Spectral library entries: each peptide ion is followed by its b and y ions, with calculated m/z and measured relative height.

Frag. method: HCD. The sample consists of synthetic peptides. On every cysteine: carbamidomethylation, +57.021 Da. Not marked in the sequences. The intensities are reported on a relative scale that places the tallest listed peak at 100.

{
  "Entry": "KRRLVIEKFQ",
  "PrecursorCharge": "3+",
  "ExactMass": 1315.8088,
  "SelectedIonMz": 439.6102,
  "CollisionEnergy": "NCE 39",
  "m_z": [147.08, 221.16, 277.70, 285.20, 294.14, 327.23, 383.77, 448.30, 512.34, 585.88, 895.58],
  "intensity": [73, 9, 2, 3, 12, 9, 11, 90, 100, 6, 6],
  "ion": ["y(1)", "b(3)(2+)", "b(4)(2+)", "b(2)", "y(2)", "b(5)(2+)", "b(6)(2+)", "b(7)(2+)", "b(8)(2+)", "b(9)(2+)", "b(7)"]
}

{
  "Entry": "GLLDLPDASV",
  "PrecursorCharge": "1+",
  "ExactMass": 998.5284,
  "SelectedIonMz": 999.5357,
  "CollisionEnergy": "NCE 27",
  "m_z": [171.11, 205.12, 276.16, 284.20, 391.18, 399.22, 488.24, 512.31, 601.32, 609.36, 716.35, 724.39, 795.42, 829.43, 882.46],
  "intensity": [1, 1, 1, 2, 1, 18, 100, 15, 9, 1, 1, 1, 12, 2, 8],
  "ion": ["b(2)", "y(2)", "y(3)", "b(3)", "y(4)", "b(4)", "y(5)", "b(5)", "y(6)", "b(6)", "y(7)", "b(7)", "b(8)", "y(8)", "b(9)"]
}

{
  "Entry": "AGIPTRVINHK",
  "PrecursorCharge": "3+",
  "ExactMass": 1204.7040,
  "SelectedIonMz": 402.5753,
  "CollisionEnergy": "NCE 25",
  "m_z": [129.07, 147.11, 242.15, 284.17, 398.21, 434.26, 482.79, 539.33, 567.84],
  "intensity": [2, 4, 4, 1, 1, 2, 100, 5, 16],
  "ion": ["b(2)", "y(1)", "b(3)", "y(2)", "y(3)", "y(7)(2+)", "y(8)(2+)", "y(9)(2+)", "y(10)(2+)"]
}